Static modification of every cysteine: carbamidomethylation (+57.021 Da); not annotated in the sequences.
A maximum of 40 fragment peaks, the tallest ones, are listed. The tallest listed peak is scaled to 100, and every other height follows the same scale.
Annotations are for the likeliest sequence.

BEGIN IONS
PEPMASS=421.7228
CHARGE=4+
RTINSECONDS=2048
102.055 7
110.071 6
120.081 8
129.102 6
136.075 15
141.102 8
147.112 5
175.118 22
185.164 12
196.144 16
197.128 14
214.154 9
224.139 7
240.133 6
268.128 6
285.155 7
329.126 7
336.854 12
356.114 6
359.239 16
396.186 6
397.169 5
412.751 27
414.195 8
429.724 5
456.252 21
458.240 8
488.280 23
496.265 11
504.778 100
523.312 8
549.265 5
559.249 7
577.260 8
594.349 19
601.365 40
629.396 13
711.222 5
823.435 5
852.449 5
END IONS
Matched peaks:
* 175.12 = y1
* 456.25 = y7++
* 504.78 = y8++
* 336.85 = y8+++
* 285.16 = b3
* 414.20 = b4
* 577.26 = b5
* 823.44 = y6-NH3
* 496.27 = y8-NH3++
* 268.13 = b3-NH3
* 396.19 = b4-H2O
* 397.17 = b4-NH3
* 559.25 = b5-H2O
* 549.27 = a5
* 197.13 = VP internal
* 329.13 = PAC internal
* 102.06 = immonium E
* 110.07 = immonium H
* 136.08 = immonium Y
Best hit: QGVEYVPACLVHRR - fairly confident
Elemental formula: C73H118N24O20S; Calculated monoisotopic mass: 1682.8675 Da; Protein match: Surfeit locus protein 2 (SURF2, Q15527); Protein's organism: Homo sapiens; Observed mass: 1682.862 Da

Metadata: Sample organism: Homo sapiens. Conditions of this sample: strain: HEK293; material: cells; extract: total proteome; method: SILAC labelling; fraction: 05. Protein digestion was performed with trypsin. MS/MS fragmentation: HCD.